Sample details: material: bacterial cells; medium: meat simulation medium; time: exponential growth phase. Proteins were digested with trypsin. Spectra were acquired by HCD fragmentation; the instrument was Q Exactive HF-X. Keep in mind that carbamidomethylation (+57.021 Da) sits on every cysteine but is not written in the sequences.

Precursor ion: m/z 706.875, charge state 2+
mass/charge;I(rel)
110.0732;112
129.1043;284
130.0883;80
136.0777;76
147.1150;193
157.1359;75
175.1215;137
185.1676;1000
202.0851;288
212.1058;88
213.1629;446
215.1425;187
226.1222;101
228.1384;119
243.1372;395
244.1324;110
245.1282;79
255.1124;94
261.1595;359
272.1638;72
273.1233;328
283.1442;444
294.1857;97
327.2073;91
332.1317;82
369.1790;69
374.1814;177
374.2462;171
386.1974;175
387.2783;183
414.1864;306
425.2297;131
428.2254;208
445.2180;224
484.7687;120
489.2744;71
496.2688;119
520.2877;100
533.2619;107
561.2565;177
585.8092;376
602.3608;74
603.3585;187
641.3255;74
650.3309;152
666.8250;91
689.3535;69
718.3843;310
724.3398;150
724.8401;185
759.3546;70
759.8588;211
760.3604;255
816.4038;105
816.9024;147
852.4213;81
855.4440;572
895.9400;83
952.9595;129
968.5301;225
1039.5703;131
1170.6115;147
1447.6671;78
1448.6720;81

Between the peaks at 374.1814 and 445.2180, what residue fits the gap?
The peaks are 71.0366 apart, matching alanine (A) with residue mass 71.0371.

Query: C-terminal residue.
Arginine (R)

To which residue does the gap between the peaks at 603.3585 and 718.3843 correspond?
The gap amounts to 115.0258; the matching residue is aspartate (D) at residue mass 115.0269.

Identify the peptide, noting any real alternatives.
IEMALHDTDVLR
Confidence in the match: 0.99
Close rivals: n/a

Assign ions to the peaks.
175.1215	y1
387.2783	y3
603.3585	y5
718.3843	y6
855.4440	y7
428.2254	y7^2
968.5301	y8
484.7687	y8^2
1039.5703	y9
520.2877	y9^2
1170.6115	y10
585.8092	y10^2
650.3309	y11^2
243.1372	b2
374.1814	b3
445.2180	b4
641.3255	y11-18^2
215.1425	a2
332.1317	int. EMA
110.0732	immonium H

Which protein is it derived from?
Formate acetyltransferase (pflB, A0A2X0QM41, Brochothrix thermosphacta), residues 510 to 521; number of other genes with the same peptide: 1.

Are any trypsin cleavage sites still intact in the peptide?
No.

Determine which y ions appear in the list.
y1, y3, y5, y6, y7, y8, y9, y10 and y11.

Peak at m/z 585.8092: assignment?
That peak, m/z 585.8092, is y10^2: the last 10 residues (MALHDTDVLR), charge 2+.